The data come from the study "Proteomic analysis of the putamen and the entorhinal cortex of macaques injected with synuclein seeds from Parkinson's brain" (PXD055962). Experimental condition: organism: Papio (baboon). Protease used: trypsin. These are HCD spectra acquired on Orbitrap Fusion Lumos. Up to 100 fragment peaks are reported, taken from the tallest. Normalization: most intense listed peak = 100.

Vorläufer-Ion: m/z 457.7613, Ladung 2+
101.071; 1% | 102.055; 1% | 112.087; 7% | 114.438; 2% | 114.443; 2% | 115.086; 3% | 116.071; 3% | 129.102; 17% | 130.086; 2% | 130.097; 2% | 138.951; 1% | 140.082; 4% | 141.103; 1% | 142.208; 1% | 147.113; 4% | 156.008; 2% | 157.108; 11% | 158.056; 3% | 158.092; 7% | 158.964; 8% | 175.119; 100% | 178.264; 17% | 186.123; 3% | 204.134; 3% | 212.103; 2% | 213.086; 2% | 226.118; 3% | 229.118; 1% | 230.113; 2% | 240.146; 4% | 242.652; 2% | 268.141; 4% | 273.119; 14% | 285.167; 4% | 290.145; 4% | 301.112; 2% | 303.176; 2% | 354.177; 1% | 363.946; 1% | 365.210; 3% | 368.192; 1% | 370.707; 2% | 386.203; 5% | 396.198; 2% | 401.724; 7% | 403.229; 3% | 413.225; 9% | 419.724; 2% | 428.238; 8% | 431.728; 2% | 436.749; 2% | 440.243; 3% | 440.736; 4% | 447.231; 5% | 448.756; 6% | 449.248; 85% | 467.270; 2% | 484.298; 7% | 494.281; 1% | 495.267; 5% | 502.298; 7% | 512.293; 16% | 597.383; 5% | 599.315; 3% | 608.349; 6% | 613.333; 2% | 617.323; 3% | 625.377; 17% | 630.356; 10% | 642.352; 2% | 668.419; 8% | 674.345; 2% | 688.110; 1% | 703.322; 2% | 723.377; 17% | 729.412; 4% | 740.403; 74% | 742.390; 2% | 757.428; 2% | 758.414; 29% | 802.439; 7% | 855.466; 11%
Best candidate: RQQVLDR
Posterior probability: 99%
Modified residues: none; Formula: C37H67N15O12; Theoretical neutral mass: 913.5094 Da; Precursor mass error: -1.4 ppm; Intensity explained: 71%; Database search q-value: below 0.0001; Protein match: Spectrin alpha chain, non-erythrocytic 1 (SPTAN1, A0A2I3MT40); Residues: 155-161; Residues whose order the peaks leave open: none
Identified fragments: 101.071 Imm-Q | 112.087 Imm-R-NH3 | 157.108 y1-H2O | 158.092 y1-NH3 | 175.119 y1 | 229.118 internal-LD | 268.141 b2-NH3 | 273.119 y2-NH3 | 285.167 b2 | 290.145 y2 | 370.707 b6^2 | 386.203 y3-NH3 | 396.198 b3-NH3 | 403.229 y3 | 413.225 b3 | 448.756 p-H2O^2 | 449.248 p-NH3^2 | 484.298 a4 | 494.281 b4-H2O | 495.267 b4-NH3 | 502.298 y4 | 512.293 b4 | 597.383 a5 | 608.349 b5-NH3 | 613.333 y5-NH3 | 625.377 b5 | 630.356 y5 | 723.377 b6-NH3 | 740.403 b6 | 758.414 y6